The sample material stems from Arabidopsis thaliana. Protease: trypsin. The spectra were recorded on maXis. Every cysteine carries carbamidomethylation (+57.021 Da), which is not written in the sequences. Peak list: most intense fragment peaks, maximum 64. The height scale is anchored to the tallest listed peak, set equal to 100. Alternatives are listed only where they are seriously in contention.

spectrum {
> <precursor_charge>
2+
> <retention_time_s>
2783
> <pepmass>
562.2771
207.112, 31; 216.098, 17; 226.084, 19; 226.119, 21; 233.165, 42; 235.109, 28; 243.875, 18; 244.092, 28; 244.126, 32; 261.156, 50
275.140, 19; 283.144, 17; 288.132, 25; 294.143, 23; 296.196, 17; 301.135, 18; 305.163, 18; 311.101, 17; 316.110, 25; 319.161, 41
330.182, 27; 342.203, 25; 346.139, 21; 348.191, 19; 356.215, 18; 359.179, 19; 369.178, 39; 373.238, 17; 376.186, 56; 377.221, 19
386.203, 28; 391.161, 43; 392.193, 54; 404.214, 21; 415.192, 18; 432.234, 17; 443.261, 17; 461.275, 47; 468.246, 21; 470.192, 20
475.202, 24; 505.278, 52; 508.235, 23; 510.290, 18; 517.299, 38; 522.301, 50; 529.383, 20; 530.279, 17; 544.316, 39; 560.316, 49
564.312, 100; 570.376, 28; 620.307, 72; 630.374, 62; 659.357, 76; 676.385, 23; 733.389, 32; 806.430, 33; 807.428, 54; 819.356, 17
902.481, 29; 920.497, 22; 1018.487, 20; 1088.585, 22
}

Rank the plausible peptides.
NEFIDIMNK, 0.99

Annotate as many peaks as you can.
216.098 = a2, 226.084 = b2-H2O, 244.092 = b2, 244.126 = y2-NH3, 261.156 = y2, 342.203 = IDI internal, 376.186 = FID internal, 391.161 = b3, 392.193 = y3, 505.278 = y4, 620.307 = y5, 733.389 = y6